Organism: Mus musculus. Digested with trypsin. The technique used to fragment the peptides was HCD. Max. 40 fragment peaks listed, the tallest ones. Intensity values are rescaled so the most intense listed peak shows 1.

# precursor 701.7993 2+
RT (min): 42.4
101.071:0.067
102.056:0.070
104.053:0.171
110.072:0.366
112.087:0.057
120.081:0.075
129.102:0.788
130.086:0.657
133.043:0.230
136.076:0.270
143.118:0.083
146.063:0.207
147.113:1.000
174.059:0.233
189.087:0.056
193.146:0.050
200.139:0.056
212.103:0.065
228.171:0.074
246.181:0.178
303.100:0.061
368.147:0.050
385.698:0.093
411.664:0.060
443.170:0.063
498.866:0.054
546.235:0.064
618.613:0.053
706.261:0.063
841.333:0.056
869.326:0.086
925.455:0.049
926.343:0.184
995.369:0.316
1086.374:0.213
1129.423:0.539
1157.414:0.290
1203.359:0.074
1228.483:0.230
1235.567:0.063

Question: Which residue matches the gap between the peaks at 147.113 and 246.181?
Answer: gap=99.068; residue=valine (V); residue mass=99.068

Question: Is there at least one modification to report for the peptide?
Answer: Yes. Modification entry: acetylation on the N-terminus, carbamidomethylation on C5 and carbamidomethylation on C8.

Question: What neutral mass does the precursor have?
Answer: Computed: 1401.584 Da. Method: (m/z − 1.00728) × 2.

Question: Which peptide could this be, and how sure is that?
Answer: [+42.0106]-MESRC[+57.0215]YGC[+57.0215]AVK [confident]

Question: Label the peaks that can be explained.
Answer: [(102.056, "imm(E)"), (104.053, "imm(M)"), (112.087, "imm(R-NH3)"), (129.102, "y(1)-H2O"), (130.086, "y(1)-NH3"), (133.043, "imm(C(cam))"), (136.076, "imm(Y)"), (146.063, "a(1)"), (147.113, "y(1)"), (174.059, "b(1)"), (228.171, "y(2)-H2O"), (246.181, "y(2)"), (303.100, "b(2)"), (546.235, "b(4)"), (706.261, "b(5)"), (841.333, "a(6)"), (869.326, "b(6)"), (926.343, "b(7)"), (1086.374, "b(8)"), (1129.423, "a(9)"), (1157.414, "b(9)")]

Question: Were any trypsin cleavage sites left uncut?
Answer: Total missed: 1 (after R4).

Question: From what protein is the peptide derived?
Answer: Abscission/NoCut checkpoint regulator (Zfyve19, Q9DAZ9), residues 1 to 11.

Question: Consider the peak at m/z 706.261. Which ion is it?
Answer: m/z 706.261 is assigned as b(5), that is, the first 5 residues (MESRC), charge 1+.

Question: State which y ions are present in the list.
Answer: y1 and y2.